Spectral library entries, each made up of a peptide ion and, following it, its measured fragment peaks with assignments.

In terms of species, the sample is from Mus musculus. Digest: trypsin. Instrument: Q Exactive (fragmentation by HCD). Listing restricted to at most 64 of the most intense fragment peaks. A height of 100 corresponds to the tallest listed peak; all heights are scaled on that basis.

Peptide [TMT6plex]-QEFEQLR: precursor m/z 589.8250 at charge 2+
101.072 13 imm. Q
102.056 12 imm. E
110.072 22
112.087 15 imm. R-NH3
114.092 5
115.087 11
116.071 17
120.081 28 imm. F
136.076 5
156.113 13
157.109 6 y1-H2O
158.093 38 y1-NH3
158.118 13
173.150 6
175.119 97 y1
175.156 5
176.160 10
186.076 5
186.153 5
188.128 6
188.160 10
197.129 6
222.124 6
230.170 100 tag ion
240.098 9 internal-EQ-H2O
247.197 10
258.108 7 internal-EQ
271.177 12 y2-NH3
277.118 7 internal-EF
288.203 10 y2
304.219 4
308.160 4
330.234 22 a1
358.229 34 b1
359.212 5
376.276 15
381.225 5
398.251 5 y3-H2O
399.235 5 y3-NH3
405.177 5 internal-FEQ
416.262 26 y3
459.277 11 a2
487.272 65 b2
505.319 4
545.304 5 y4
581.310 5 precursor-NH3^2+
606.347 8 a3
634.340 36 b3
692.373 19 y5
734.388 5
735.389 11 a4
763.383 40 b4
780.409 11
821.415 15 y6
863.446 8 a5
891.441 28 b5
932.450 5
949.468 6
1003.482 6
1004.485 12
1006.494 11
1020.510 16
1021.511 42
1023.519 37
Conf.: secure, 99%

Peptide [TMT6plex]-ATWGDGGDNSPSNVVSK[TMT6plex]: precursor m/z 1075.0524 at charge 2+
110.072 4
173.150 4
175.119 2
175.157 2
176.160 5
186.153 4
188.160 7
212.067 1
230.170 100 tag ion
271.141 1
273.213 17 a1
281.124 2 internal-NSP-H2O
299.135 4 internal-NSP
301.208 33 b1
358.229 6
374.261 7 a2
376.276 30 y1
384.245 2 b2-H2O
398.203 4 internal-PSNV
402.255 29 b2
445.298 1 y2-H2O
463.308 47 y2
527.306 1
544.308 2
560.341 12 a3
562.377 22 y3
570.324 4 b3-H2O
588.336 8 b3
645.355 9 b4
661.445 8 y4
662.381 2
760.383 38 b5
775.486 2 y5
776.490 3
817.403 4 b6
828.480 1
828.551 2
832.541 2
874.430 2 b7
878.972 2
894.483 1
959.574 16 y7
989.454 17 b8
1046.608 4 y8
1058.542 1
1066.542 6 precursor-NH3^2+
1103.499 4 b9
1143.620 4 y9-NH3
1160.646 5 y9
1162.531 3 a10
1172.513 1 b10-H2O
1173.513 1 b10-NH3
1190.523 4 b10
1191.529 5 b10 isotope
1219.997 1
1389.715 6 y12
1488.675 1 b13
1489.650 1
1558.907 1
1561.776 1 y14
1562.772 2 y14 isotope
1992.968 2
1994.950 1
2104.624 1
Conf.: secure, 99%

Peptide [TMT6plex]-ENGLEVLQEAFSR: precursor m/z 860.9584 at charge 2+
101.071 5 imm. Q
110.072 6
112.087 7 imm. R-NH3
115.087 5
116.071 8
120.081 32 imm. F
136.076 6
158.092 17 y1-NH3
175.119 38 y1
175.157 5
176.160 8
186.153 6
188.160 13
201.087 9 internal-EA
227.114 5
230.170 100 tag ion
235.108 4 internal-FS
241.082 4
242.150 12 internal-LQ
245.125 18 y2-NH3
258.108 12 internal-QE
262.151 8 y2
329.145 8 internal-QEA
331.218 34 a1
343.255 5
359.213 41 b1
371.192 5 internal-LQE
376.240 5
376.276 10
386.706 5
392.193 10 y3-NH3
409.220 7 y3
436.240 12
445.261 8 a2
473.256 22 b2
480.257 46 y4
492.782 5
502.283 5 a3
530.278 28 b3
609.298 6 y5
615.367 21 a4
621.333 6
643.361 25 b4
737.355 7 y6
744.407 8 a5
772.404 71 b5
843.480 6 a6
850.443 12 y7
852.448 23 precursor-NH3^2+
871.472 56 b6
949.510 18 y8
984.557 24 b7
1078.552 10 y9
1112.618 8 b8
1191.642 5 y10
1241.659 8 b9
1248.659 9 y11
1345.677 5 y12-NH3
1362.702 17 y12
1492.743 5
1546.760 9
1562.779 8
1563.780 24
1564.783 28
Conf.: secure, 99%

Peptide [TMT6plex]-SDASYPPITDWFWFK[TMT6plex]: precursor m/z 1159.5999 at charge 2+
110.072 4
120.081 8 imm. F
132.081 4
136.076 7 imm. Y
159.092 17 imm. W
167.082 2
173.150 4
175.156 4
176.160 6
183.149 7 internal-PI-CO
186.153 5
187.108 2
188.160 9
211.144 4 internal-PI
215.140 1 internal-IT
230.170 64 tag ion
289.133 1
289.207 10 a1
308.198 8 internal-PPI
311.171 4
312.192 2 internal-PIT
313.244 2
317.202 18 b1
331.255 2
334.154 4 internal-WF
334.229 3
335.213 4
360.245 9
376.276 41 y1
391.234 4
409.244 5 internal-PPIT
410.240 2
414.219 6 b2-H2O
416.348 4
427.220 7 internal-PITD
431.228 2
432.229 100 b2
475.272 10 a3
503.266 44 b3
506.261 4
523.345 34 y2
524.273 17 internal-PPITD
545.313 2
560.289 6
562.304 29 a4
572.288 29 b4-H2O
590.298 76 b4
682.354 4
707.355 11
709.423 18 y3
723.351 2
725.367 41 a5
735.350 15 b5-H2O
753.361 33 b5
783.920 2
850.414 4 b6
856.494 13 y4
1042.572 11 y5
1258.637 3 y7
1276.617 2 b10
1469.773 3
1565.829 4 y10
1566.827 5 y10 isotope
1567.850 2
Conf.: secure, 99%